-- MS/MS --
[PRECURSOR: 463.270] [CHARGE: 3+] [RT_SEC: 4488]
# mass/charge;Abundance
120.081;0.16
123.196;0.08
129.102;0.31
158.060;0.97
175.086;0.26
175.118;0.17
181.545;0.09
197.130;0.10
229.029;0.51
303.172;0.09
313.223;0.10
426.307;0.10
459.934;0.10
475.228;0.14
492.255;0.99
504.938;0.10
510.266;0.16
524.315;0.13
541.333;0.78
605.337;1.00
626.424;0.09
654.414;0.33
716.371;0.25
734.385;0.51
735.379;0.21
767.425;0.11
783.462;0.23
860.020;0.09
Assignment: KLALDIEIAT(-18.01)YR (confidence 0.65); else KLALDLEIAT(-18.01)YR (confidence 0.20)
Mass alone cannot separate the I and L versions.
Observed mass: 1386.788 Da
Ion assignments, assuming the first: y1 (175.118) | y5²⁺ (303.172) | b3 (313.223) | b4 (426.307) | y4-NH3 (475.228) | y4 (492.255) | b5 (541.333) | y5 (605.337) | a6 (626.424) | b6 (654.414) | y6-H2O (716.371) | y6 (734.385) | b7 (783.462)

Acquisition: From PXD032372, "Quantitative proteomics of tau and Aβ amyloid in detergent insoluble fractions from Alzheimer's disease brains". Sample species: Homo sapiens. Sample details: material: frontal cortex; clinical group: Alzheimer's disease. Enzyme: Lys-N. Mass spectrometer Orbitrap Eclipse, fragmentation HCD.